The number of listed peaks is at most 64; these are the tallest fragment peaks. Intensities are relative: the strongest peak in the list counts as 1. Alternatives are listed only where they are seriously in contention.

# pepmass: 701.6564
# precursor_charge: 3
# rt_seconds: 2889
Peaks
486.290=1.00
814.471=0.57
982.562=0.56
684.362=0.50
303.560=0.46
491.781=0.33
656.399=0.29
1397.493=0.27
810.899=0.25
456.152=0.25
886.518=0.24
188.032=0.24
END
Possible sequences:
* M(ox)EDPDQGSASSPASAAVPELK | low, 60%
* something unlisted | low, 40%
Ions assigned: 486.290: y4; 491.781: y10++; 656.399: y6; 814.471: y8; 982.562: y10

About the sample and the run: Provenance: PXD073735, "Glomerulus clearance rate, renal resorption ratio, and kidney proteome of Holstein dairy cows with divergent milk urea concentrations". Species: Bos taurus. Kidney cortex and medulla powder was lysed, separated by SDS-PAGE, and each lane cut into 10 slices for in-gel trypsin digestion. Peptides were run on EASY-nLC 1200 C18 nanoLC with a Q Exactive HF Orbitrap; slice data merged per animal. Conditions of this sample: strain: German Holstein; material: kidney cortex and medulla; medium: total mixed ration, 15% crude protein. Proteolysis was carried out with trypsin. Which instrument? Q Exactive HF.